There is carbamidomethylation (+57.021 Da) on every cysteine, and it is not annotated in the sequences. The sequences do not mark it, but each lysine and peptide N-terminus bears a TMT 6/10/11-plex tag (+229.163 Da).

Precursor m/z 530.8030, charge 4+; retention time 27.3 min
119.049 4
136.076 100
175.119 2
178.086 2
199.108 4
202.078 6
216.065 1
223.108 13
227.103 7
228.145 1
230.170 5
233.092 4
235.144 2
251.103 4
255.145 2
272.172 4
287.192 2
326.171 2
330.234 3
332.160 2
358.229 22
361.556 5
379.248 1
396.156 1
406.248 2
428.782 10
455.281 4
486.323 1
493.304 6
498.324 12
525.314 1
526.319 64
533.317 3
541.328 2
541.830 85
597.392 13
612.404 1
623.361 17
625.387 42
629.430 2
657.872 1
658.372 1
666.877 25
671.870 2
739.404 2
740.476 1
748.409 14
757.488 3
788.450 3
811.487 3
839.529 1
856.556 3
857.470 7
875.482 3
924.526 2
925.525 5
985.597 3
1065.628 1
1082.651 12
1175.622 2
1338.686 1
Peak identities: 175.119 = y1, 272.172 = y2, 629.430 = y3, 757.488 = y4, 379.248 = y4++, 856.556 = y5, 428.782 = y5++, 985.597 = y6, 493.304 = y6++, 1082.651 = y7, 541.830 = y7++, 361.556 = y7+++, 623.361 = y8++, 666.877 = y9++, 748.409 = y10++, 287.192 = b1, 358.229 = b2, 455.281 = b3, 526.319 = b4, 625.387 = b5, 788.450 = b6, 875.482 = b7, 255.145 = y2-NH3, 612.404 = y3-NH3, 839.529 = y5-NH3, 1065.628 = y7-NH3, 533.317 = y7-NH3++, 657.872 = y9-H2O++, 739.404 = y10-H2O++, 857.470 = b7-H2O, 330.234 = a2, 498.324 = a4, 597.392 = a5, 199.108 = int. PE-CO, 223.108 = int. YS-CO, 227.103 = int. PE, 233.092 = int. YS-H2O, 251.103 = int. YS, 326.171 = int. PEV, 486.323 = int. QK, 811.487 = int. PEVQK, 136.076 = imm Y, 230.170 = cleaved tag, 658.372 = y9-H2O++ M+1
Putative peptide: GAPAVYSYPEVQKPR
Posterior probability: 0.99
Modifications: only the fixed ones
Formula: C92[13C]8H156N22[15N]2O26
Cleavages seen: 14 of 14

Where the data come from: Sample: Chryseobacterium sp. P567. Conditions of this sample: strain: WX1; material: cells; time: 24 h; medium: doxycycline degradation medium. Peptides were produced with trypsin as the protease. The mass spectrometer used was Orbitrap Exploris 480, with HCD as the fragmentation method.